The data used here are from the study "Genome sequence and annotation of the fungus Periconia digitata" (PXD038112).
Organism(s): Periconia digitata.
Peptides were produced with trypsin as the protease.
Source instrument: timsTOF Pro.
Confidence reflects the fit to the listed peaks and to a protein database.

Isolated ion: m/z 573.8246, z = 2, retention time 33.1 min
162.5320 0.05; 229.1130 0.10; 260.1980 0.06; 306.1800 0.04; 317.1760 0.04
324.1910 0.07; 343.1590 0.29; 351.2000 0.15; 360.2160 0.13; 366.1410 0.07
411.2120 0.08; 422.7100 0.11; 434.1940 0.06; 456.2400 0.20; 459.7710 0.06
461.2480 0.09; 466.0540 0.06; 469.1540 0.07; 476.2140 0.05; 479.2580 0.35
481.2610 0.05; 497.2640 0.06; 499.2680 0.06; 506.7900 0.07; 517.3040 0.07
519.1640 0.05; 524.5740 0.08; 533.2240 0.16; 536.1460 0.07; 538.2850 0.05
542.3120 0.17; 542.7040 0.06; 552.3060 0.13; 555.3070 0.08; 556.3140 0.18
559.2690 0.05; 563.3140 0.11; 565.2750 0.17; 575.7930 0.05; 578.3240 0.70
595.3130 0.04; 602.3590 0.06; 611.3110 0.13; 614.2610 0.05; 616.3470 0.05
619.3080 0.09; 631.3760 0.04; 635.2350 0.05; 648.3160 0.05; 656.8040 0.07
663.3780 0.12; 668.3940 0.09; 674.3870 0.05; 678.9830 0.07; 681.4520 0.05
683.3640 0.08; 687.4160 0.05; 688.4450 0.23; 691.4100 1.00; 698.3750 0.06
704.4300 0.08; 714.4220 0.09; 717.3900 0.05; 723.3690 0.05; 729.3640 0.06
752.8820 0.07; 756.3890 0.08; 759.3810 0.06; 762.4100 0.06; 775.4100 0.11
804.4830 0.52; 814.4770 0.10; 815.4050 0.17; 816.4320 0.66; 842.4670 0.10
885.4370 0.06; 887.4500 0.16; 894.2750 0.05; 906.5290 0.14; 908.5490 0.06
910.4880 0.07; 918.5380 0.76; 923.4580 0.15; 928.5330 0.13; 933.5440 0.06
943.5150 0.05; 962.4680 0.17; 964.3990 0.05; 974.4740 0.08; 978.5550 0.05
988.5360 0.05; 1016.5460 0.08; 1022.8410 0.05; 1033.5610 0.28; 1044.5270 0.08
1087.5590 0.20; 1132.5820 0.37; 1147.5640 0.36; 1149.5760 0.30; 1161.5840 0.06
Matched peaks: y3 +FGK = 351.2000, y4 +Q = 479.2580, y5 +V = 578.3240, y6 +L = 691.4100, y8 +NL = 918.5380, y8 2+ = 459.7710, y9 +D = 1033.5610, b3 +LDN = 343.1590, b4 +L = 456.2400, b6 +LV = 668.3940, b8 +QF = 943.5150, y4-H2O = 461.2480, y6-NH3 = 674.3870
Putative peptide: LDNLLVQFGK (prob. 99%)
Mods: none; Chemical formula: C53H87N13O15; Share of listed intensity explained: 31%; Bonds covered: 8 of 9; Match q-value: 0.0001; Protein match: Transaldolase (PDIGIT_LOCUS14027, A0A9W4UTG1); Residues: 75-84; Precursor neutral mass: 1145.635 Da; Specificity: one end was not made by the enzyme